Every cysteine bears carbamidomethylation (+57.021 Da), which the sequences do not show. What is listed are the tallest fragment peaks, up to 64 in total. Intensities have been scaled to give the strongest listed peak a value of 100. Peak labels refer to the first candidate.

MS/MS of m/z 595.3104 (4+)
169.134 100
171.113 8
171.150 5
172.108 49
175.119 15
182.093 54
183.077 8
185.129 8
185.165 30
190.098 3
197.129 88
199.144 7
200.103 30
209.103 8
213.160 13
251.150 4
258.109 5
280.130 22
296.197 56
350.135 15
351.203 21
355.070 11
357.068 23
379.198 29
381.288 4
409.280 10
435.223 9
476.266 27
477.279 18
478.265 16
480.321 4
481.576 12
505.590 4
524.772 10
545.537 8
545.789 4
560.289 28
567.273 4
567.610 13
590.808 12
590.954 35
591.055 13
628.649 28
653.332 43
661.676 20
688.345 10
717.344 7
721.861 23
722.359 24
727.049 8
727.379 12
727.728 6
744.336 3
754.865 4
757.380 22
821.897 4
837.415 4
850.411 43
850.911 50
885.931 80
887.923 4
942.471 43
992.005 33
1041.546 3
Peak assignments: 175.119 [y1 +R], 476.266 [y4 +MIG], 688.345 [y6 +PD], 524.772 [y9++ +GFR], 560.289 [y10++ +A], 653.332 [y11++ +W], 721.861 [y12++ +H], 481.576 [y12+++], 757.380 [y13++ +A], 821.897 [y14++ +E], 850.411 [y15++ +G], 567.273 [y15+++], 885.931 [y16++ +A], 590.954 [y16+++], 942.471 [y17++ +I], 628.649 [y17+++], 992.005 [y18++ +V], 661.676 [y18+++], 1041.546 [y19++ +V], 727.049 [y20+++ +P], 545.537 [y20++++], 200.103 [b2 +QA], 182.093 [b2-H2O], 183.077 [b2-NH3], 280.130 [b3-NH3], 379.198 [b4-NH3], 477.279 [b5-H2O], 478.265 [b5-NH3], 172.108 [a2], 590.808 [prec-H2O++++], 591.055 [prec-NH3++++], 169.134 [int PV-CO], 171.113 [int IG], 171.150 [int VV-CO], 185.129 [int IA], 185.165 [int VI-CO], 197.129 [int PV], 199.144 [int VV], 209.103 [int AH], 213.160 [int VI], 258.109 [int AGE], 296.197 [int PVV], 409.280 [int PVVI], 480.321 [int PVVIA], 545.789 [y20++++ M+1], 722.359 [y12++ M+1], 727.379 [y20+++ M+1], 850.911 [y15++ M+1]
Candidates, best first:
- QAPVVIAGEAHWAGFRPDMIGR 0.99
Modified residues: none; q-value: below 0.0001; From protein: Glutaredoxin-like protein NrdH (Pden_4375, A1BA95); Order not shown by the fragments: Q1-A2, G14-R16, P17-D18, M19-G21

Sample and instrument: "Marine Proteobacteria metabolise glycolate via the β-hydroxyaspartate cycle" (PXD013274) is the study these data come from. The sample was taken from Paracoccus denitrificans PD1222. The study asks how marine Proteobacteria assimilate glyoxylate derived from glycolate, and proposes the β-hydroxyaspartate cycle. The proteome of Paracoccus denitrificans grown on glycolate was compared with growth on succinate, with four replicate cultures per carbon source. Experimental condition: strain: PD1222; material: cells; time: mid-exponential phase; extract: SDS lysate, tryptic peptides (SP3). Protease: trypsin. For these measurements the instrument was Q Exactive.